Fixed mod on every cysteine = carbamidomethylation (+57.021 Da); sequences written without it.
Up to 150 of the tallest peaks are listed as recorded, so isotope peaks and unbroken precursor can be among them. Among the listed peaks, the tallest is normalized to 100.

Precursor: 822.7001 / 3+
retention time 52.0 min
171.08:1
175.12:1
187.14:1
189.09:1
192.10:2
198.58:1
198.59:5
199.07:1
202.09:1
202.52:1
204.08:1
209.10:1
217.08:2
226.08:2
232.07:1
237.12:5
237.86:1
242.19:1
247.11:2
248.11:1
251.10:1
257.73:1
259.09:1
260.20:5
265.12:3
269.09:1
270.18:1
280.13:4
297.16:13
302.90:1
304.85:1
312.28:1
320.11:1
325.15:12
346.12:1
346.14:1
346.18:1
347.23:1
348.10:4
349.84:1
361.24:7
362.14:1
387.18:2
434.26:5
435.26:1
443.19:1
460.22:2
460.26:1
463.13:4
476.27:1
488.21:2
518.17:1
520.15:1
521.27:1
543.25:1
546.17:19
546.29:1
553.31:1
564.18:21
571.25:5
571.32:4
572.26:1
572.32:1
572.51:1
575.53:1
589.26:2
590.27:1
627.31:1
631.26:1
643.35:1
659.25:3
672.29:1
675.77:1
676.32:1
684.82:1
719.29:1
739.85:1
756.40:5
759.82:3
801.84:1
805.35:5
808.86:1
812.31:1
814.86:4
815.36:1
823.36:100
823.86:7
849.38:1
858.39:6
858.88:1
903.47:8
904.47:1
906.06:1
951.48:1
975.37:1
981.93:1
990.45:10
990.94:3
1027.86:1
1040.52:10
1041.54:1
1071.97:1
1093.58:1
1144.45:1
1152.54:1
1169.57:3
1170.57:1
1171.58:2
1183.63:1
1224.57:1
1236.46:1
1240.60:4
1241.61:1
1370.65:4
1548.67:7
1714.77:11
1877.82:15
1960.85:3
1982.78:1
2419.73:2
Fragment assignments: int SE-28 at 189.09; int SE-18 at 199.07; int AH at 209.10; int SE at 217.08; b(2) at 226.08; int YT-28 at 237.12; y(2)-18 at 242.19; int YT-18 at 247.11; int YT-18 iso1 at 248.11; int YS at 251.10; int EE at 259.09; y(2) at 260.20; int YT at 265.12; a(3) at 297.16; b(3) at 325.15; int SEE at 346.12; y(3) at 347.23; y(4) at 434.26; y(4) iso1 at 435.26; a(4) at 460.22; b(4) at 488.21; y(5)-18 at 553.31; b(5)-18 at 571.25; y(5) at 571.32; y(5) iso1 at 572.32; b(5) at 589.26; b(5) iso1 at 590.27; y(12)-18^2 at 676.32; y(7) at 756.40; y(15)-17^2 at 849.38; y(8) at 903.47; y(9) at 1040.52; y(9) iso1 at 1041.54; y(10)-17 at 1152.54; y(10) at 1169.57; y(10) iso1 at 1170.57; y(11) at 1240.60; y(11) iso1 at 1241.61; y(15) at 1714.77; y(16) at 1877.82; y(17)-18 at 1960.85
Candidate peptides:
  [Gln->pyro-Glu]-QNVYTYSEEEAEHFNAHSSIK - secure, 99%
PTMs: cyclisation to pyroglutamate on the N-terminus | Precursor error: +0.5 ppm | Bond coverage: 14 of 20 | Observed mass: 2465.078 Da | Residues the ladder does not order: Q1-N2, S7-E10, N15-A16, I20-K21

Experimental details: Recorded for this sample: organism: Treponema phagedenis; material: cell pellet. The digesting enzyme was trypsin. MS used: Q Exactive.